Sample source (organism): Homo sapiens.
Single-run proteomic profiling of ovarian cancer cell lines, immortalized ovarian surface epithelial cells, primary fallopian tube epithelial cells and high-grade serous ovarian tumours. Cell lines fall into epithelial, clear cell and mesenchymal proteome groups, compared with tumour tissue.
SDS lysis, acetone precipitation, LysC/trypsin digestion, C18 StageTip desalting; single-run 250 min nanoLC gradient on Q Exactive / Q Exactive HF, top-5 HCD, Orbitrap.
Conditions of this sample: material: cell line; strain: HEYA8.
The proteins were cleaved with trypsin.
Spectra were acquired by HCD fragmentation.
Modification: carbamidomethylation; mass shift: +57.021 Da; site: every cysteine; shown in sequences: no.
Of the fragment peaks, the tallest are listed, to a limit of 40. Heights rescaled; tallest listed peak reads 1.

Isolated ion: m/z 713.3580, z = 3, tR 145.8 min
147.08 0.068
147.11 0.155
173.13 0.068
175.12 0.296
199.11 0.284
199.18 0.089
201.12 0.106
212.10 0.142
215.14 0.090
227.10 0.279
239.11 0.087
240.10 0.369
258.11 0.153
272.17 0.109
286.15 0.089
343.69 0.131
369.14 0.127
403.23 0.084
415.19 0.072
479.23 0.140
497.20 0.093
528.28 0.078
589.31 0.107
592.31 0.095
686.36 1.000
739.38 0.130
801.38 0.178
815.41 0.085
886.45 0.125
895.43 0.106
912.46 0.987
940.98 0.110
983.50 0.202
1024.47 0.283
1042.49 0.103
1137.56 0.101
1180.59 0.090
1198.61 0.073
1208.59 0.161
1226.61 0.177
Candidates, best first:
1. EQEQLERELAPEPWVER 99%
Formula: C93H144N26O32; Theoretical neutral mass: 2137.0440 Da; Precursor error: +3.8 ppm; Matched intensity: 77%; Backbone bonds with an ion: 9 of 16; Precursor neutral mass: 2137.052 Da; Order not fixed by the main ion series: E1-Q2, E3-E8, V15-E16
Fragment ions:
686.36: y5
912.46: y7
240.10: b2-H2O
175.12: y1
199.11: int. PE-CO
1024.47: b8-H2O
227.10: int. PE
983.50: y8
1226.61: b10
1208.59: b10-H2O
258.11: b2
343.69: y5++
369.14: b3-H2O
940.98: y15++
589.31: y4
895.43: b7-H2O
1042.49: b8
1137.56: b9-H2O
497.20: b4-H2O
286.15: y2-H2O
815.41: y6
403.23: y3
528.28: int. LERE
1198.61: a10
415.19: int. ERE